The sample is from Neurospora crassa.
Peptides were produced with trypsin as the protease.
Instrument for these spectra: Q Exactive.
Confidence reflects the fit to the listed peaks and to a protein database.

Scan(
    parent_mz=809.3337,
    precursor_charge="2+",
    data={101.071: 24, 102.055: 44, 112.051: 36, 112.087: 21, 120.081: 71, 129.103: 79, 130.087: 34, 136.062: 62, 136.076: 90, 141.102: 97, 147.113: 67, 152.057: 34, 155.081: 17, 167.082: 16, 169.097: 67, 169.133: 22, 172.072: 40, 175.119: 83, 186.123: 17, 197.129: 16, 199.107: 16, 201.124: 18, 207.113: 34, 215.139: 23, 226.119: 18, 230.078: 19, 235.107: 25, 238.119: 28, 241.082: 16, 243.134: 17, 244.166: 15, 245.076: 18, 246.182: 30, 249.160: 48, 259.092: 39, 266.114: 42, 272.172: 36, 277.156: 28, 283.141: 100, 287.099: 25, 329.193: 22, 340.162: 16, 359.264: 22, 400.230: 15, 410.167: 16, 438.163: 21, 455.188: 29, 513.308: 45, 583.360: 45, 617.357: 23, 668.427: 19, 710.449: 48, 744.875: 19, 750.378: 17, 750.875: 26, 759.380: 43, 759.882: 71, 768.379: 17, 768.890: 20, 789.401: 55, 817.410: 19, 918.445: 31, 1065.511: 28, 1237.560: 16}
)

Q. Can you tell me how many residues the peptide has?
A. 14 residues in total.

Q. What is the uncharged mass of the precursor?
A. Mass (neutral) 1616.653 Da, computed as (m/z − 1.00728) × 2.

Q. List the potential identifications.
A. S[Phospho]VNGDFEGDEELVK (firm)

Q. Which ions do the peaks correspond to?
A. 147.113 (y1) | 246.182 (y2) | 359.264 (y3) | 617.357 (y5) | 789.401 (y7) | 918.445 (y8) | 1065.511 (y9) | 1237.560 (y11) | 129.103 (y1-H2O) | 130.087 (y1-NH3) | 169.097 (b2-H3PO4) | 283.141 (b3-H3PO4) | 340.162 (b4-H3PO4) | 455.188 (b5-H3PO4) | 287.099 (NGD internal) | 102.055 (immonium E) | 120.081 (immonium F)